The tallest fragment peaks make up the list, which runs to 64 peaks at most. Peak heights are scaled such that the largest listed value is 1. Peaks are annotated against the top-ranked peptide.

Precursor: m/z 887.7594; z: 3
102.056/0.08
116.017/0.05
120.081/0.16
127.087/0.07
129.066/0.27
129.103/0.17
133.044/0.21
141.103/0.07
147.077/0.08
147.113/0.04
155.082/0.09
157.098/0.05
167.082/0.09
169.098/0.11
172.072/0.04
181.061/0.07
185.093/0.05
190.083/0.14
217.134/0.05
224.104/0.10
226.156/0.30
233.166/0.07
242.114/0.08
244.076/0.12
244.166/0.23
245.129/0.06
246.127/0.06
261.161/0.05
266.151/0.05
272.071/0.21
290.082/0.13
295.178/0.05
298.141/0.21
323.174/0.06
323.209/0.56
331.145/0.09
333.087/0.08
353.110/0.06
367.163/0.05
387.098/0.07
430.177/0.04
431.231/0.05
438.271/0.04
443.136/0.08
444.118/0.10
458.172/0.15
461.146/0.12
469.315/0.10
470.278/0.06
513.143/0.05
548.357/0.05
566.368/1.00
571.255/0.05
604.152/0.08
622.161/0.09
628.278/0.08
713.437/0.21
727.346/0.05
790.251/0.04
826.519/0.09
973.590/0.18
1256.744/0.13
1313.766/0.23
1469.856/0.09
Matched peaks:
a1: 102.056
Imm-F: 120.081
GP-28 internal: 127.087
y1-18: 129.103
Imm-C(cam): 133.044
PA-28 internal: 141.103
y1: 147.113
GP internal: 155.082
GV internal: 157.098
PS-18 internal: 167.082
PA internal: 169.098
PS internal: 185.093
FP-28 internal: 217.134
GPS-18 internal: 224.104
y2-18: 226.156
FI-28 internal: 233.166
GPS internal: 242.114
y2: 244.166
FP internal: 245.129
FI internal: 261.161
b2-18: 272.071
b2: 290.082
PAE internal: 298.141
PPK internal: 323.209
C[+57.0215]LG internal: 331.145
C[+57.0215]N[+0.9840]G internal: 333.087
b3-18: 387.098
PSVF internal: 431.231
b4-18: 444.118
C[+57.0215]PAE internal: 458.172
y4: 469.315
FPPK internal: 470.278
y5: 566.368
PAEC[+57.0215]L internal: 571.255
b5-18: 604.152
b5: 622.161
PAEC[+57.0215]LG internal: 628.278
y6: 713.437
b7: 790.251
y7: 826.519
y8: 973.590
y11: 1256.744
y12: 1313.766
y14: 1469.856
Match: EC[+57.0215]N[+0.9840]GC[+57.0215]PAEC[+57.0215]LGVGPSVFIFPPKPK, probability 0.95
PTMs: carbamidomethylation on C2, deamidation on N3, carbamidomethylation on C5 and carbamidomethylation on C9
Monoisotopic mass: 2660.2437 Da
Explained intensity: 80%
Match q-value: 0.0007
Protein: Immunoglobulin heavy constant mu (IGHM, A0A5F5PLA4)
Protein positions: 232-255
Taxon: Equus caballus
Observed mass: 2660.256 Da
Order taken from the database: E1-C2, N3-C5, P6-A7, E8-L10, G11-V12, P14-V16, P21-K22

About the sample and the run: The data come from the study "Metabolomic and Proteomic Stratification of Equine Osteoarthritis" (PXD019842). In terms of species, the sample is from Equus caballus. Recorded for this sample: material: synovial fluid; extract: native (no depletion). Digest: trypsin. The experiment used Q Exactive as its mass spectrometer.